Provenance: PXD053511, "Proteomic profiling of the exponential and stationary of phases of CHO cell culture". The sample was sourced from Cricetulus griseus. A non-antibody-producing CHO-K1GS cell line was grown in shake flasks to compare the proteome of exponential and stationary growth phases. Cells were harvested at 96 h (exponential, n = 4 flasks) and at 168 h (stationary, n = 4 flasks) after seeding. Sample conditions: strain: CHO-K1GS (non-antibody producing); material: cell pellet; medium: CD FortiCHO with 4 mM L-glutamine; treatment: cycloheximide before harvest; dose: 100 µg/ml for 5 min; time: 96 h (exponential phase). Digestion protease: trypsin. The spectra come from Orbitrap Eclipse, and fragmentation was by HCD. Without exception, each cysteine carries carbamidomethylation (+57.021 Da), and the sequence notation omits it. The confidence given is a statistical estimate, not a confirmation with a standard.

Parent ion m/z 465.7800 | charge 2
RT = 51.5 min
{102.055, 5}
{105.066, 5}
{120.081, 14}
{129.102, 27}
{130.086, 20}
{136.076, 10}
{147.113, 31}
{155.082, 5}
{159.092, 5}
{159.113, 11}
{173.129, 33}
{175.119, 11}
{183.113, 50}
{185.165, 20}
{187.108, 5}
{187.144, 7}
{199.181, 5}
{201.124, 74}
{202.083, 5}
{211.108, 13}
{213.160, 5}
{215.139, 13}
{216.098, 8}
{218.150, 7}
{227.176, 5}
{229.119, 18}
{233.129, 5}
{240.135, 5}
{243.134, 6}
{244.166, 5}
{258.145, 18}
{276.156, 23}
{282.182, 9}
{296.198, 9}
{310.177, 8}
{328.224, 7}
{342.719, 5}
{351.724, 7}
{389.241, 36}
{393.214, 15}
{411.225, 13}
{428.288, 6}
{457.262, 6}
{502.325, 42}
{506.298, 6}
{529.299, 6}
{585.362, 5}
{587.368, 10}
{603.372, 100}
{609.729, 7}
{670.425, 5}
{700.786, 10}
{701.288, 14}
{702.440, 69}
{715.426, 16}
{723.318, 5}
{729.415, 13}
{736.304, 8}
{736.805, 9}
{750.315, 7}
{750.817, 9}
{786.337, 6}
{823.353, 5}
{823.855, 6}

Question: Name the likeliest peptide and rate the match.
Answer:
1. EVVTLLEK	99%

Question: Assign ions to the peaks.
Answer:
ion	m/z
y1	147.113
y2	276.156
y3	389.241
y4	502.325
y5	603.372
y6	702.440
y6(2+)	351.724
b2	229.119
y1-H2O	129.102
y1-NH3	130.086
y2-H2O	258.145
y5-H2O	585.362
y6-H2O(2+)	342.719
b2-H2O	211.108
b3-H2O	310.177
b4-H2O	411.225
a1	102.055
a2	201.124
precursor-NH3(2+)	457.262
int. TL-CO	187.144
int. LL-CO	199.181
int. TL	215.139
int. LL	227.176
int. LE	243.134
int. TLL	328.224

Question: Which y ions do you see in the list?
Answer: y1, y2, y3, y4, y5 and y6.

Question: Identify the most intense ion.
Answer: It is y5 at m/z 603.372: the last 5 residues (TLLEK), charge 1+.